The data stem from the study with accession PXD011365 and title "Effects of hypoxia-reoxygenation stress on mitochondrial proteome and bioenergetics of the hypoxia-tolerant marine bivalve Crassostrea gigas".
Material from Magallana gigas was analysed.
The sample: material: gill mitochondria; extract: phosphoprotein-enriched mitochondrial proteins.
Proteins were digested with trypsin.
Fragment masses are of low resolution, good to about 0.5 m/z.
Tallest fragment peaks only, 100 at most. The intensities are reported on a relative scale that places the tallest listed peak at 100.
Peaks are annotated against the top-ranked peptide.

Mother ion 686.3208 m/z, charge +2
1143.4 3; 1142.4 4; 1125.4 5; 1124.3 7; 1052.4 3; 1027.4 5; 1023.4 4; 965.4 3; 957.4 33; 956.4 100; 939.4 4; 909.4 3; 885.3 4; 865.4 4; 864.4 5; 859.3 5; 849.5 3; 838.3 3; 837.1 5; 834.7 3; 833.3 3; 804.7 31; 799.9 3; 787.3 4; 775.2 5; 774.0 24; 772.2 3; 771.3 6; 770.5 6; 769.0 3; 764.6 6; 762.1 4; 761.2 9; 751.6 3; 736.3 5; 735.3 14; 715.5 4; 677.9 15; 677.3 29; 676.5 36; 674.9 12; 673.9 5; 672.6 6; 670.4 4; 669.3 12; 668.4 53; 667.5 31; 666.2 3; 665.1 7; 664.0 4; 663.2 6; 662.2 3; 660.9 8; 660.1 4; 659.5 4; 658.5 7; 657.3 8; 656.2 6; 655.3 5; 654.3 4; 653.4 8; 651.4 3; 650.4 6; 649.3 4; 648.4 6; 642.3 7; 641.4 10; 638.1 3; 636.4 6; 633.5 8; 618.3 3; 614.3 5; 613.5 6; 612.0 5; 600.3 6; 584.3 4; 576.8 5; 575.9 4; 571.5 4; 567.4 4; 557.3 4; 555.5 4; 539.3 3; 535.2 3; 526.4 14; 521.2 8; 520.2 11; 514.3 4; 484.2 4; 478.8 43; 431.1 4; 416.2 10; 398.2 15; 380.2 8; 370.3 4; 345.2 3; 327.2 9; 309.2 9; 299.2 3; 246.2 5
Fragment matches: y4 = 535.2 | y5 = 648.4 | y7 = 859.3 | y8 = 956.4 | y8^2 = 478.8 | b3 = 345.2 | b4 = 416.2 | b3-H2O = 327.2 | b4-H2O = 398.2 | y8 13C = 957.4
Sequences that fit:
- ENTAPPNLC(+57.02)NNK (high)
Modifications: carbamidomethylation on C9; Calculated mass: 1370.6249 Da; Precursor error: +1.6 ppm; Explained intensity: 26%; Bonds covered: 5 of 11; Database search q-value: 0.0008; Observed mass: 1370.627 Da; Order not shown by the fragments: E1-T3, P6-N7, C9-K12